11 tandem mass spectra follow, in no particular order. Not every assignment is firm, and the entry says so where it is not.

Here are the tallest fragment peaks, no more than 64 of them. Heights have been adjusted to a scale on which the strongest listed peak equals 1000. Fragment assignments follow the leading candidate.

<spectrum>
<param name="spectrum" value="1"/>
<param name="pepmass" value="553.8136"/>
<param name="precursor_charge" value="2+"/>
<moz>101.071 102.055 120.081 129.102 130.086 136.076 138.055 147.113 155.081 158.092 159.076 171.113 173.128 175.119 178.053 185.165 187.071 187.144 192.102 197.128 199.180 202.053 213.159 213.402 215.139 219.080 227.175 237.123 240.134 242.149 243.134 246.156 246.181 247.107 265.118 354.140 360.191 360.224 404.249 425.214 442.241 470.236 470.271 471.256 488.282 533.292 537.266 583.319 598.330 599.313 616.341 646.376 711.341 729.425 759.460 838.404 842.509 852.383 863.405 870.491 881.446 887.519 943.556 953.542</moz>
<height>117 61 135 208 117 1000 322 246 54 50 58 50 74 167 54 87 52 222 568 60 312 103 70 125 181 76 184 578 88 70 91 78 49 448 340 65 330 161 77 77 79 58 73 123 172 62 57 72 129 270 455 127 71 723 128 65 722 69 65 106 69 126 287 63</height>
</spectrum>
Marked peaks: 147.11 = y1 | 246.18 = y2 | 360.22 = y3 | 488.28 = y4 | 616.34 = y5 | 729.43 = y6 | 842.51 = y7 | 943.56 = y8 | 265.12 = b2 | 129.10 = y1-H2O | 130.09 = y1-NH3 | 470.27 = y4-H2O | 471.26 = y4-NH3 | 599.31 = y5-NH3 | 247.11 = b2-H2O | 360.19 = b3-H2O | 237.12 = a2 | 187.14 = internal TL-CO | 197.13 = internal TL-H2O | 199.18 = internal LL-CO | 215.14 = internal TL | 227.18 = internal LL | 242.15 = internal LQ | 470.24 = internal QQNV | 101.07 = imm Q | 136.08 = imm Y
Peptide candidates:
- YTLLQQNVK, 0.99
Calculated mass: 1105.6132 Da | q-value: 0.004 | Specificity: one end was not made by the enzyme

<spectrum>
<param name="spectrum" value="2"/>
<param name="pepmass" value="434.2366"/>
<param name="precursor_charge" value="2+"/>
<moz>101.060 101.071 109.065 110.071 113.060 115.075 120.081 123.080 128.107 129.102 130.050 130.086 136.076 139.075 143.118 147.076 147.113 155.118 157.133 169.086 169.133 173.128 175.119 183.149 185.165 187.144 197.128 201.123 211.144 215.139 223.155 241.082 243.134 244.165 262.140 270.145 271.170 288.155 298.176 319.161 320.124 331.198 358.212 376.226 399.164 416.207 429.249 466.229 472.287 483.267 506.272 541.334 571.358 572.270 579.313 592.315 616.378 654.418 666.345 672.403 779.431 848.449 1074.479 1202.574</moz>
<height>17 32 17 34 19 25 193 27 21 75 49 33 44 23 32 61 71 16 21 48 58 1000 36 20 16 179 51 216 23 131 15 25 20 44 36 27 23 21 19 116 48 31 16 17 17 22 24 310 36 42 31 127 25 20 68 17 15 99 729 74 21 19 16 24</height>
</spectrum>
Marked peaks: 147.11 = y1 | 262.14 = y2 | 319.16 = y3 | 466.23 = y4 | 579.31 = y5 | 666.35 = y6 | 779.43 = y7 | 201.12 = b2 | 288.16 = b3 | 129.10 = y1-H2O | 130.09 = y1-NH3 | 270.15 = b3-H2O | 173.13 = a2 | 320.12 = internal FGD | 120.08 = imm F
Peptide candidates:
- SLSIFGDK picked at isotope +1, 0.99
Calculated mass: 865.4545 Da

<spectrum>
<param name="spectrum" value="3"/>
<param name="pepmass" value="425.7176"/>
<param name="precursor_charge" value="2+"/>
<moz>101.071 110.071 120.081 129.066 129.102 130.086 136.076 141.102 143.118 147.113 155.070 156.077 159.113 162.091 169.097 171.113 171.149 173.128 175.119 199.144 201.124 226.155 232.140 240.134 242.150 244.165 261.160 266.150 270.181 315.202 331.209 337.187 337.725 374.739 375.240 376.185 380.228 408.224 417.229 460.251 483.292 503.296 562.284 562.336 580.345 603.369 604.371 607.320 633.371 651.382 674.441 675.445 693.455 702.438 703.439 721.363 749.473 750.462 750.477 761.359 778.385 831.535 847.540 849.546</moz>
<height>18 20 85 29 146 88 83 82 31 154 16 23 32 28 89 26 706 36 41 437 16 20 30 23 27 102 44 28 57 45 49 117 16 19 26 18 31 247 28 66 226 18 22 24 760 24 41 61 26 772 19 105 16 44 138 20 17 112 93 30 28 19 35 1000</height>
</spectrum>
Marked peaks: 175.12 = y1 | 232.14 = y2 | 331.21 = y3 | 460.25 = y4 | 607.32 = y5 | 721.36 = y6 | 778.39 = y7 | 129.07 = b2 | 761.36 = y7-NH3 | 101.07 = a2 | 120.08 = imm F
Peptide candidates:
- AGNFEVGR picked at isotope +1, 0.90
Calculated mass: 848.4141 Da | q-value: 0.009

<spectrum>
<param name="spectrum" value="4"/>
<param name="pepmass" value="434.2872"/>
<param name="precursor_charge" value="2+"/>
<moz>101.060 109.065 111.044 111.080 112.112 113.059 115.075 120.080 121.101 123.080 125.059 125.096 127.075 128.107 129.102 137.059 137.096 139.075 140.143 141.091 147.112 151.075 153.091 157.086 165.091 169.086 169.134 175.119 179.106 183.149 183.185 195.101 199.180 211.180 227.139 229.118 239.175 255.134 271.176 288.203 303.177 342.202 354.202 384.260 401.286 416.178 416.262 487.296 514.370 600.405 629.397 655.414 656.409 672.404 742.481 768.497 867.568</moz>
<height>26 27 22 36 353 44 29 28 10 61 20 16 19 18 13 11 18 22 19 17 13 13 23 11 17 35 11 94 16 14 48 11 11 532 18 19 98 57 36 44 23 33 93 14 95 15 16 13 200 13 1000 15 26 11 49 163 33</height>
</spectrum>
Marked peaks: 175.12 = y1 | 288.20 = y2 | 401.29 = y3 | 514.37 = y4 | 629.40 = y5 | 742.48 = y6 | 239.18 = b2 | 354.20 = b3 | 271.18 = y2-NH3 | 384.26 = y3-NH3 | 211.18 = a2 | 867.57 = prec | 229.12 = internal LD | 342.20 = internal LDI
Peptide candidates:
- [+26.0157]-VLDIILR, 0.20
- [+26.0157]-VLDLIIR, 0.20
- [+26.0157]-VIDILLR, 0.20
- [+26.0157]-VLDLLLR, 0.20
The I/L forms fit the peaks equally well.

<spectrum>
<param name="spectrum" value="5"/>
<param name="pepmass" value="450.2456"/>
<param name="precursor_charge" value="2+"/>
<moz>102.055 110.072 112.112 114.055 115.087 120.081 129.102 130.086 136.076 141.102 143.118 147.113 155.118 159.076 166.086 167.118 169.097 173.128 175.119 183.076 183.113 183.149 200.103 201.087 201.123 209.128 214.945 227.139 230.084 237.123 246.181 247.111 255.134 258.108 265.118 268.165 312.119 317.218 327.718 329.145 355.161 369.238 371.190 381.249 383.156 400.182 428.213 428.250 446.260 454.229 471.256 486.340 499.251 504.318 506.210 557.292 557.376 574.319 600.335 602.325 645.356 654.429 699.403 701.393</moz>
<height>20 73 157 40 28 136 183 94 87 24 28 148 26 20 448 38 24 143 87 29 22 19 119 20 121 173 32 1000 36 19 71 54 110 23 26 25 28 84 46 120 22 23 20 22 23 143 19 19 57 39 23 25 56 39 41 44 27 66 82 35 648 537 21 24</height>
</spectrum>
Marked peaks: 147.11 = y1 | 246.18 = y2 | 317.22 = y3 | 446.26 = y4 | 574.32 = y5 | 645.36 = y6 | 255.13 = b2 | 454.23 = b4 | 129.10 = y1-H2O | 130.09 = y1-NH3 | 428.25 = y4-H2O | 557.29 = y5-NH3 | 237.12 = b2-H2O | 114.06 = a1 | 227.14 = a2 | 183.08 = internal EA-H2O | 200.10 = internal AQ | 201.09 = internal EA | 258.11 = internal QE | 329.15 = internal AQE | 400.18 = internal AQEA | 428.21 = internal QEAV | 102.06 = imm E
Peptide candidates:
- [+26.0157]-DIAQEAVK, 0.85
Calculated mass: 898.4760 Da | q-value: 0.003

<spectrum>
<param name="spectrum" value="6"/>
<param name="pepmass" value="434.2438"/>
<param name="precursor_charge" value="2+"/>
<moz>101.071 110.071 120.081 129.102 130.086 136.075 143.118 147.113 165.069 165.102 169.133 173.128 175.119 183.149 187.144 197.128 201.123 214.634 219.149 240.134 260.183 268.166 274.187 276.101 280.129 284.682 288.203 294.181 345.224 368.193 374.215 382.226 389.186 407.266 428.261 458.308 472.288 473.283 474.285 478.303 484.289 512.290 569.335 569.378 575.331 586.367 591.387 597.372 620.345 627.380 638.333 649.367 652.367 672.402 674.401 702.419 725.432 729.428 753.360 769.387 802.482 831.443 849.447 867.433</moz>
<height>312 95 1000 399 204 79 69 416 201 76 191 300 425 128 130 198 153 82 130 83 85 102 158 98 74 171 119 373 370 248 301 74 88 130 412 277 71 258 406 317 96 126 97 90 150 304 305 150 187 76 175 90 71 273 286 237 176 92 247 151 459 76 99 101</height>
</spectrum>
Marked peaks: 147.11 = y1 | 294.18 = y2 | 407.27 = y3 | 478.30 = y4 | 591.39 = y5 | 276.10 = b2 | 389.19 = b3 | 129.10 = y1-H2O | 130.09 = y1-NH3 | 702.42 = y6-NH3 | 101.07 = imm Q | 120.08 = imm F
Peptide candidates:
- M[+15.9949]QIALFK picked at isotope +1, 0.99
Calculated mass: 865.4732 Da

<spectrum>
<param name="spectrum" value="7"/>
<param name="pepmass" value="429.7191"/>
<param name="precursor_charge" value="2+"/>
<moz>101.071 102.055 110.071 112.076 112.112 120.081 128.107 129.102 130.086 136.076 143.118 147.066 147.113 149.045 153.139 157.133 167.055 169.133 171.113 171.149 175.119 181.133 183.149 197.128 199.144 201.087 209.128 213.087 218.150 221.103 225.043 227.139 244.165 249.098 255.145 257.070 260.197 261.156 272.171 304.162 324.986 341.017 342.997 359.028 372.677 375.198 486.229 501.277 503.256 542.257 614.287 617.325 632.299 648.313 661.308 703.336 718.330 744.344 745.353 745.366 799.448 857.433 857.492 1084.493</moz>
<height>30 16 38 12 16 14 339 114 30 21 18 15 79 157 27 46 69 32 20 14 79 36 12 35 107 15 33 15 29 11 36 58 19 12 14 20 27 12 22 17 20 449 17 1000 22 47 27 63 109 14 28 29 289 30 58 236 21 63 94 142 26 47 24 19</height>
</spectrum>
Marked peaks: 175.12 = y1 | 304.16 = y2 | 375.20 = y3 | 503.26 = y4 | 632.30 = y5 | 703.34 = y6 | 227.14 = b2 | 486.23 = y4-NH3 | 614.29 = y5-H2O | 209.13 = b2-H2O | 128.11 = a1 | 199.14 = a2 | 101.07 = imm Q | 102.06 = imm E
Peptide candidates:
- [+42.0106]-LAEQAER, 0.85
Calculated mass: 857.4243 Da | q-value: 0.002

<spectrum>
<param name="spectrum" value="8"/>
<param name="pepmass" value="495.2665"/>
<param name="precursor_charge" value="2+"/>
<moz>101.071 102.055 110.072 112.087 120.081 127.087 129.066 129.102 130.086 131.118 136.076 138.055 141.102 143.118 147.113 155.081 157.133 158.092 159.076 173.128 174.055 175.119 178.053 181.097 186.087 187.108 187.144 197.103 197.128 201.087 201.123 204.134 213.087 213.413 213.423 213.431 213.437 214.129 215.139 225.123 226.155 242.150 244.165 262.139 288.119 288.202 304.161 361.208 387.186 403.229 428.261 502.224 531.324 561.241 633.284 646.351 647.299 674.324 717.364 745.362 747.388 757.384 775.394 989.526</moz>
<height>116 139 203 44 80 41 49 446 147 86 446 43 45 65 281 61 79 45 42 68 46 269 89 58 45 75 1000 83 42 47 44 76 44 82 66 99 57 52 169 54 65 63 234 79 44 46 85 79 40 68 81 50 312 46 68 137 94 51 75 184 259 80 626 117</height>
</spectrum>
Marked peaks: 147.11 = y1 | 262.14 = y2 | 361.21 = y3 | 747.39 = y7 | 242.15 = b2 | 129.10 = y1-H2O | 130.09 = y1-NH3 | 225.12 = b2-NH3 | 101.07 = imm Q | 102.06 = imm E
Peptide candidates:
- LQSAEVVDK picked at isotope +1, 0.50
- GREDVLSGR picked at isotope +1, 0.25
More than one peptide fits the precursor and some of the fragments.

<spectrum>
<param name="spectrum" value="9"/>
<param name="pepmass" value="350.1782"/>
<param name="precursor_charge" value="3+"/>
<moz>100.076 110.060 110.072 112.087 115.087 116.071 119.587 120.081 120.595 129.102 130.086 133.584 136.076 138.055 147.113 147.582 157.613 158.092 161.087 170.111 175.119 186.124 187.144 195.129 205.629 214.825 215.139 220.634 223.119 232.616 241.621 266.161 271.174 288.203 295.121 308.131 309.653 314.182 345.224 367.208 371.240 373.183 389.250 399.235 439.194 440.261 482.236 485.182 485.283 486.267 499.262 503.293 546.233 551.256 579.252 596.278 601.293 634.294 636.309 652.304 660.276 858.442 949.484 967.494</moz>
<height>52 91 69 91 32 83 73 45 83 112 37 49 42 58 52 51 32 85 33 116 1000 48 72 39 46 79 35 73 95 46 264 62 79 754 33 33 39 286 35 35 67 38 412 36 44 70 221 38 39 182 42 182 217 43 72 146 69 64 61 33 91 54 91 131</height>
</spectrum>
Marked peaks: 175.12 = y1 | 288.20 = y2 | 389.25 = y3 | 195.13 = y3 2+ | 503.29 = y4 | 546.23 = b4 | 660.28 = b5 | 158.09 = y1-NH3 | 271.17 = y2-NH3 | 371.24 = y3-H2O | 186.12 = y3-H2O 2+ | 485.28 = y4-H2O | 486.27 = y4-NH3 | 601.29 = y5-NH3 | 858.44 = y7-NH3 | 266.16 = b2-CH4SO | 367.21 = b3-CH4SO | 482.24 = b4-CH4SO | 596.28 = b5-CH4SO | 187.14 = internal TI-CO | 215.14 = internal TI | 373.18 = internal RTD | 112.09 = imm R-NH3
Peptide candidates:
- [+26.0157]-M[+15.9949]RTDNTIR, 0.90
Calculated mass: 1047.5131 Da | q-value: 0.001

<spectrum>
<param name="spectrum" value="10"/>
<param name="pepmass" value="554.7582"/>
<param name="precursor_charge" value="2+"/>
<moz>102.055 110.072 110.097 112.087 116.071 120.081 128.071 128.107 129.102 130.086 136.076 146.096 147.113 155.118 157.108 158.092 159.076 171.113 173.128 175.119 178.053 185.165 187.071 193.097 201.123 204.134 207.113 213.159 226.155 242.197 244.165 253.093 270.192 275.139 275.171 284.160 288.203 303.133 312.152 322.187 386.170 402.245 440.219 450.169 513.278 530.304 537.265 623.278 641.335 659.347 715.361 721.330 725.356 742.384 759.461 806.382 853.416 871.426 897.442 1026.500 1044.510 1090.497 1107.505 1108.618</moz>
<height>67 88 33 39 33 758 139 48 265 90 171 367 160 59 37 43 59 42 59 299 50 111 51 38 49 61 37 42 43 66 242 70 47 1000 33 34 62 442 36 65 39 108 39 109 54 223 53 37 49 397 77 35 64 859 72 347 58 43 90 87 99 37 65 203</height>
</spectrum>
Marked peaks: 175.12 = y1 | 288.20 = y2 | 402.25 = y3 | 530.30 = y4 | 659.35 = y5 | 806.38 = y6 | 303.13 = b2 | 450.17 = b3 | 157.11 = y1-H2O | 158.09 = y1-NH3 | 270.19 = y2-H2O | 513.28 = y4-NH3 | 641.34 = y5-H2O | 742.38 = y6-CH4SO | 871.43 = y7-CH4SO | 386.17 = b3-CH4SO | 146.10 = a1 | 275.14 = a2 | 102.06 = imm E | 112.09 = imm R-NH3 | 120.08 = imm F
Peptide candidates:
- [+26.0157]-FEM[+15.9949]EQNLR, 0.85
Calculated mass: 1107.5019 Da | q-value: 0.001

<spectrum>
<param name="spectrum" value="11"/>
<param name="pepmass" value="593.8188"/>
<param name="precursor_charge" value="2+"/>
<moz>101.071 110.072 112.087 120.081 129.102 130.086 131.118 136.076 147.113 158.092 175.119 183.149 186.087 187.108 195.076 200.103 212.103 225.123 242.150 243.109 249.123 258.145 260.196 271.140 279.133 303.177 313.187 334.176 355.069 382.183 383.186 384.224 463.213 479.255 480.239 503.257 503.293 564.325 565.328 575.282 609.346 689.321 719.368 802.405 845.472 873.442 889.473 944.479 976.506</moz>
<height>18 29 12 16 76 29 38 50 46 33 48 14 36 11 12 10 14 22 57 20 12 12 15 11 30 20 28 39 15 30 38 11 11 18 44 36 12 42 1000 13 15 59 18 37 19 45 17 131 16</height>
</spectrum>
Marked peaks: 147.11 = y1 | 845.47 = y8 | 186.09 = b2 | 243.11 = b3 | 129.10 = y1-H2O | 130.09 = y1-NH3 | 258.15 = y2-H2O | 158.09 = a2
Peptide candidates:
- NAGVNGSVVIEK, 0.50

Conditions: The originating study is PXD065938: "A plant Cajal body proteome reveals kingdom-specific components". Taxonomy: Nicotiana benthamiana. The digestion used trypsin. The peak lists were processed by MaxQuant, which moves fragments of known charge to their 1+ m/z.